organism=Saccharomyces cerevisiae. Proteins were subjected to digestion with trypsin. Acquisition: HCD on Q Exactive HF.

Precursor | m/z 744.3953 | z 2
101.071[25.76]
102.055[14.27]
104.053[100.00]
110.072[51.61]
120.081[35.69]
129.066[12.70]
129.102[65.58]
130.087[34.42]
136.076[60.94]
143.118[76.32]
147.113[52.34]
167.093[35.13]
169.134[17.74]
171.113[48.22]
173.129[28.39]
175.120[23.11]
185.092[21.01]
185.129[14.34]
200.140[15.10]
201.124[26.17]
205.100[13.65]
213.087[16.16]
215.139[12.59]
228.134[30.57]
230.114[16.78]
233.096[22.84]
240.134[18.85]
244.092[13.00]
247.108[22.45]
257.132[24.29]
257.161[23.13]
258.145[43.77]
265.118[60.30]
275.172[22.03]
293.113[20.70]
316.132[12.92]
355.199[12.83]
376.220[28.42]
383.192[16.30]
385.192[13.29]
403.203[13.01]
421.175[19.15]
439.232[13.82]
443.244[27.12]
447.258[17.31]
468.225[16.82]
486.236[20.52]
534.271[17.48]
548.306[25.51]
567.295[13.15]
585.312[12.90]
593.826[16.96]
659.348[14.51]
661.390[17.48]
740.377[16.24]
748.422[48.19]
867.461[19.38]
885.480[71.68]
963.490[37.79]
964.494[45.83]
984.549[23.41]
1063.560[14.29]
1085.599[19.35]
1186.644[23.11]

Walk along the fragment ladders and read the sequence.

Neutral mass 1486.776 Da (precursor m/z 744.3953, 2+).

y fragments, read from the C-terminus, starting with one water and one proton (19.018):
y1 147.113: +128.095 = K
y2 275.172: +128.059 = Q
y3 376.220: +101.048 = T
y4 447.258: +71.038 = A
y5 548.306: +101.048 = T
y6 661.390: +113.084 = L/I
y7 748.422: +87.032 = S
y8 885.480: +137.058 = H
y9 984.549: +99.069 = V
y10 1085.599: +101.050 = T
y11 1186.644: +101.045 = T
From the end of the y ladder to the whole peptide (MH+): 301.14 = unidentified residues

Start at 1.007 (a proton) and follow the b series from the N-terminus:
b2 171.113: +170.106 = a gap (could be A + V, or G + L/I, in either order)
b4 403.203: +232.090 = a gap (could be M + T, in either order)
b ion 740.377: +337.174 = unidentified residues

Between the cleavages of b 171.113 and y 1186.644, by the precursor mass: 131.03 = M

That gives {170.106}MTTVHSLTATQK; these steps do not settle the rest. Leu and Ile weigh the same, so both are written L.

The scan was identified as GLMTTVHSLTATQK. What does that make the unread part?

GL weighs 170.106, for the gap of 170.106.
The whole peptide comes to 1486.781 Da, against 1486.776 measured.

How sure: firm
Peak labels: 101.071 Imm-Q; 104.053 Imm-M; 110.072 Imm-H; 129.102 y1-H2O; 130.087 y1-NH3; 143.118 a2; 147.113 y1; 171.113 b2; 173.129 internal TV-CO; 201.124 internal TV; 205.100 internal MT-CO; 215.139 internal LT; 230.114 internal TQ; 233.096 internal MT; 257.161 y2-H2O; 258.145 y2-NH3; 275.172 y2; 376.220 y3; 385.192 b4-H2O; 403.203 b4; 439.232 internal TTVH; 443.244 y8^2; 447.258 y4; 486.236 b5-H2O; 548.306 y5; 585.312 b6-H2O; 593.826 y11^2; 659.348 y12^2; 661.390 y6; 740.377 b7; 748.422 y7; 885.480 y8; 984.549 y9; 1085.599 y10; 1186.644 y11